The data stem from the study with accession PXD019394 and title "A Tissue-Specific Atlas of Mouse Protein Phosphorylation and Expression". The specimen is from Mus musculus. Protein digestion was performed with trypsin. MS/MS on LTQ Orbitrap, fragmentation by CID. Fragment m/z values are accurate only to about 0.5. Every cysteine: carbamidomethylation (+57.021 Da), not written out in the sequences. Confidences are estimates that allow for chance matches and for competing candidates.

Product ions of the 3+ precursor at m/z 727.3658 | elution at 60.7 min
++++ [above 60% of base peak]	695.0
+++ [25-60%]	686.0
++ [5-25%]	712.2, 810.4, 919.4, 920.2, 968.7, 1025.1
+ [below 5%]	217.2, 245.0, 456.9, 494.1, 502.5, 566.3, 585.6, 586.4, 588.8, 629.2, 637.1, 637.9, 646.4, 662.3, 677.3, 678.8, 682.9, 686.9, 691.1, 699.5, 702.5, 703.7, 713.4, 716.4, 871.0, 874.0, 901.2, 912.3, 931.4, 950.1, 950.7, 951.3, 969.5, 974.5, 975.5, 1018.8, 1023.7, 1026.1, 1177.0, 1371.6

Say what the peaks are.
702.5 [y6]; 686.0 [y12^2+]; 1025.1 [y18^2+]; 810.4 [b7]; 637.1 [y12-H3PO4^2+]; 919.4 [y17-H3PO4^2+]; 968.7 [y17^2+ or b18-H3PO4^2+]; 695.0 [parent-H3PO4^3+]; 703.7 [y6 isotope]

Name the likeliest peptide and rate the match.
{"MLGQKAT[+79.9663]PPPS[+79.9663]PLLSELLK": "secure"}